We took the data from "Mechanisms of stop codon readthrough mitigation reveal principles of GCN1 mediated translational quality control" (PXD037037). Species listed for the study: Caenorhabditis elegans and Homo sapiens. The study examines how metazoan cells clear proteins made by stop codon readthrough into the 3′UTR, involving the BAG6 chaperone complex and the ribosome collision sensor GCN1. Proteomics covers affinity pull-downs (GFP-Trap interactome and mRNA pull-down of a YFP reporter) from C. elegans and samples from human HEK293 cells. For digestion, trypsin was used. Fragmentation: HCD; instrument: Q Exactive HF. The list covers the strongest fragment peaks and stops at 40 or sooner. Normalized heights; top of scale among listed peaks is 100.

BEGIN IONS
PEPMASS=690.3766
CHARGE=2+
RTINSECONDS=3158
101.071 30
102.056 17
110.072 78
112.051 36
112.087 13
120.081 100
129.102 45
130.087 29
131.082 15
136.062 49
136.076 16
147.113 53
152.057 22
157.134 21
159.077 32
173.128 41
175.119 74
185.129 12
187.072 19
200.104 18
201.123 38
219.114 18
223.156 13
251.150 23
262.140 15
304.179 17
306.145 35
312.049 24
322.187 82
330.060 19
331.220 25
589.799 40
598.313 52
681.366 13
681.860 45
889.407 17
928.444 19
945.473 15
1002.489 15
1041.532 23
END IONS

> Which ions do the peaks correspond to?
102.06 = immonium E, 110.07 = immonium H, 112.09 = immonium R-NH3, 157.13 = a2, 175.12 = y1, 185.13 = b2, 223.16 = int LH-CO, 251.15 = int LH, 304.18 = b3-H2O, 322.19 = b3, 331.22 = y2, 589.80 = y9-NH3++, 598.31 = y9++, 681.37 = prec-H2O++, 681.86 = prec-NH3++, 928.44 = y7-NH3, 945.47 = y7, 1041.53 = y8-NH3

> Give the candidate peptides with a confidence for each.
ALHLEELNERR (0.99)

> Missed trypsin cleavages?
1 missed, following R10.

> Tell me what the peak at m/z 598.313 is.
m/z 598.313 is due to y9++, that is, the last 9 residues (HLEELNERR), charge 2+.

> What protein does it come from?
Eukaryotic translation initiation factor 3 subunit A (egl-45, P34339, Caenorhabditis elegans), residues 712 to 722.

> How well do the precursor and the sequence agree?
Calculation gives m/z 690.3731, hence an error of +5.0 ppm.